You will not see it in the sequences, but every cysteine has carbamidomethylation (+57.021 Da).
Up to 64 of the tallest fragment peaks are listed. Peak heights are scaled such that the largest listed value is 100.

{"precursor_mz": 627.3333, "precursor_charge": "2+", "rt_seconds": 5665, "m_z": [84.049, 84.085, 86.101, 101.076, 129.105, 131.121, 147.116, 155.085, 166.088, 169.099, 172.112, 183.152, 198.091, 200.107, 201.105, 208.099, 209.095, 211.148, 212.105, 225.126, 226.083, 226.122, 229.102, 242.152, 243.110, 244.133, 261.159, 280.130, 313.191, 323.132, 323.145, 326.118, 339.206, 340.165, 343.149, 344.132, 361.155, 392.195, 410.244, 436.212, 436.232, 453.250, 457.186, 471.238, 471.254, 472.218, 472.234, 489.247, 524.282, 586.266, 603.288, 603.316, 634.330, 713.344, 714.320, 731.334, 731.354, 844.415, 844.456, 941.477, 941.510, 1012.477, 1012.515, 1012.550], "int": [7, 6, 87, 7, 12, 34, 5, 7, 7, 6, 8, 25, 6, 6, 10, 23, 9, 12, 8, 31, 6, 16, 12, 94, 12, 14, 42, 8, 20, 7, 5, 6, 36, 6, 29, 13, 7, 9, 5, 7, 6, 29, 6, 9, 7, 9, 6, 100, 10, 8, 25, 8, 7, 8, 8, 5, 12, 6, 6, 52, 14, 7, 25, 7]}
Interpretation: IQAPLQNPMNK
Match confidence: near certain, 99%
Mods: none; Monoisotopic mass: 1252.6598 Da; Precursor mass error: -6.2 ppm; Explained intensity: 63%; Observed mass: 1252.652 Da; Residues whose order the peaks leave open: I1-Q2
Assignments:
- 147.116: y1 +K
- 261.159: y2 +N
- 392.195: y3 +M
- 489.247: y4 +P
- 603.288: y5 +N
- 731.354: y6 +Q
- 941.477: y8 +PL
- 471.254: y8++
- 1012.515: y9 +A
- 242.152: b2 +IQ
- 313.191: b3 +A
- 410.244: b4 +P
- 129.105: y1-H2O
- 244.133: y2-NH3
- 471.238: y4-H2O
- 472.218: y4-NH3
- 586.266: y5-NH3
- 714.320: y6-NH3
- 225.126: b2-NH3
- 844.456: b8-H2O
- 169.099: int(AP)
- 183.152: int(PL-CO)
- 201.105: int(PM-CO)
- 211.148: int(PL)
- 212.105: int(NP)
- 229.102: int(PM)
- 243.110: int(QN)
- 339.206: int(PLQ)
- 340.165: int(QNP)
- 453.250: int(PLQN)
- 457.186: int(NPMN)

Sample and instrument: Sample conditions: organism: Helicobacter pylori. Proteins were proteolysed with trypsin.